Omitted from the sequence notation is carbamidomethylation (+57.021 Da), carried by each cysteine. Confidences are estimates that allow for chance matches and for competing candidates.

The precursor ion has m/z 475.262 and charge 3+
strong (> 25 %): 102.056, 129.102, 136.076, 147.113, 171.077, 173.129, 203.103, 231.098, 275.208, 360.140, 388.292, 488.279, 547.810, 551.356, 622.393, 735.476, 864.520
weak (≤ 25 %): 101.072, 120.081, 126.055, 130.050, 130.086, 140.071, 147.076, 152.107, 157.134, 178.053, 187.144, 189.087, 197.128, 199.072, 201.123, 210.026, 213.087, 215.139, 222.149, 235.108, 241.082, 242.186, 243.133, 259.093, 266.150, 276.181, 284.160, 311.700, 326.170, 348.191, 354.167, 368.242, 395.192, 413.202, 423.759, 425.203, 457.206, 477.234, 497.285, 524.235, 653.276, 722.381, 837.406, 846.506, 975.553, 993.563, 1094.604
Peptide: ESLTEELAYLKK
Reliability: 0.99
Molecular formula: C64H106N14O22 | Share of listed intensity explained: 78% | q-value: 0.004 | Source protein: Keratin, type I cytoskeletal 10 (KRT10, P13645) | Residues: 274-285 | Organism: Homo sapiens | Measured neutral mass: 1422.764 Da | Cleavage: one end was not made by the enzyme | Residues whose order the peaks leave open: E1-L3
Matched peaks: {"102.056": "a1", "129.102": "y1-H2O", "130.086": "y1-NH3", "136.076": "imm. Y", "147.113": "y1", "173.129": "int. SL-CO", "187.144": "int. LT-CO", "189.087": "a2", "197.128": "int. LT-H2O", "199.072": "b2-H2O", "201.123": "int. SL", "203.103": "int. TE-CO", "213.087": "int. TE-H2O", "215.139": "int. LT", "231.098": "int. TE", "235.108": "int. AY", "241.082": "int. EE-H2O", "242.186": "int. LK", "243.133": "int. EL", "259.093": "int. EE", "275.208": "y2", "276.181": "y4^2+", "311.700": "y5^2+", "348.191": "int. LAY", "360.140": "int. TEE", "368.242": "y6^2+", "388.292": "y3", "413.202": "b4-H2O", "423.759": "y7-H2O^2+", "477.234": "int. ELAY", "488.279": "y8-H2O^2+", "497.285": "y8^2+", "547.810": "y9^2+", "551.356": "y4", "622.393": "y5", "735.476": "y6", "846.506": "y7-H2O", "864.520": "y7", "975.553": "y8-H2O", "993.563": "y8", "1094.604": "y9"}

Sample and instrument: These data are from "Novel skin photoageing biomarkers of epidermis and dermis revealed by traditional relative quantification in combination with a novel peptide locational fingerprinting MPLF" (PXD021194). Sample: Homo sapiens. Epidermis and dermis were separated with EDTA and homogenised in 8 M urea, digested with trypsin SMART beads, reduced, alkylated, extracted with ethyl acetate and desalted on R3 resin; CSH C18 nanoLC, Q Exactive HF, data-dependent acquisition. Recorded for this sample: material: skin epidermis. Digest: trypsin. The method of fragmentation was HCD.